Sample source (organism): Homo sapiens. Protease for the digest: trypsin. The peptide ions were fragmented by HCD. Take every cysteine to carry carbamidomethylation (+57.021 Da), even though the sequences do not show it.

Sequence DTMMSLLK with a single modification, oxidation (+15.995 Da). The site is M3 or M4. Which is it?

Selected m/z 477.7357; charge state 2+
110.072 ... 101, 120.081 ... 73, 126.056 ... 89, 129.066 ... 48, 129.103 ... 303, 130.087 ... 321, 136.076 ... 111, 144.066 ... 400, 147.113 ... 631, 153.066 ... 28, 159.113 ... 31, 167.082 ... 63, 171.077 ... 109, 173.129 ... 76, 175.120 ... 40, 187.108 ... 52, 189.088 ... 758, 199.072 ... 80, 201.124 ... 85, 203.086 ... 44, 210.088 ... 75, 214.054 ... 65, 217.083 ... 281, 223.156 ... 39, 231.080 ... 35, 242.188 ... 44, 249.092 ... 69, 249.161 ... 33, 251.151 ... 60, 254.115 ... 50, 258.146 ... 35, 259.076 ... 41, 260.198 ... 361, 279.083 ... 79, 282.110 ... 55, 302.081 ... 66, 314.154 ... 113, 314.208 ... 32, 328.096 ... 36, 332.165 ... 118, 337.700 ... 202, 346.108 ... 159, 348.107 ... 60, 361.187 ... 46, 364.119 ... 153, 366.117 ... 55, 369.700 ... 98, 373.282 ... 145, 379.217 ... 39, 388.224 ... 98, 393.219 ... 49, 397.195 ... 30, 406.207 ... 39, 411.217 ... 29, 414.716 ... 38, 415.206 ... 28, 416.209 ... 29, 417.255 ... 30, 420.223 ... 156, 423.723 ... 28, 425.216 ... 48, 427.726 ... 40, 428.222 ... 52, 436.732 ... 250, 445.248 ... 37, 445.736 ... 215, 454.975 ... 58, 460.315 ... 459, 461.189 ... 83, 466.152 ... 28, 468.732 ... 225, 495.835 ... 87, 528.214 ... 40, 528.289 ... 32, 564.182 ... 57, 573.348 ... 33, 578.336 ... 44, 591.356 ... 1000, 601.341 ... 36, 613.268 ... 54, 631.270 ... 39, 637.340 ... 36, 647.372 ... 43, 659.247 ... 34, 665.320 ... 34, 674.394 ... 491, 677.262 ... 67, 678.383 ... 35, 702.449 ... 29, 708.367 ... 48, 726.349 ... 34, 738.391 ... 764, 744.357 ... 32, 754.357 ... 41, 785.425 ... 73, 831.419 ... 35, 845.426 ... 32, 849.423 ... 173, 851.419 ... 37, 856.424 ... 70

It is M3, and not M4, that fits b_3 at 364.119 and y_5 at 591.356. M3 carries the modification: DTM(ox)MSLLK.

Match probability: 0.99
Peak annotations: 591.356 [y_5], 738.391 [y_6], 189.088 [a_2], 147.113 [y_1], 674.394 [y_6-CH4SO], 460.315 [y_4], 260.198 [y_2], 130.087 [y_1-NH3], 129.103 [y_1-H2O], 217.083 [b_2], 468.732 [precursor-H2O 2+], 445.736 [precursor-CH4SO 2+], 337.700 [y_6-CH4SO 2+], 346.108 [b_3-H2O], 420.223 [y_7 2+], 364.119 [b_3], 373.282 [y_3], 332.165 [internal MSL], 314.154 [internal MSL-H2O], 388.224 [y_7-CH4SO 2+], 369.700 [y_6 2+], 201.124 [internal SL], 199.072 [b_2-H2O], 279.083 [internal M(ox)M], 173.129 [internal SL-CO], 249.092 [internal TM(ox)], 677.262 [b_6-H2O], 348.107 [internal M(ox)MS-H2O], 564.182 [b_5-H2O], 366.117 [internal M(ox)MS], 361.187 [y_6-NH3 2+], 242.188 [y_2-H2O], 445.248 [internal MSLL], 231.080 [internal TM(ox)-H2O], 573.348 [y_5-H2O], 314.208 [internal SLL], 411.217 [y_7-H2O 2+]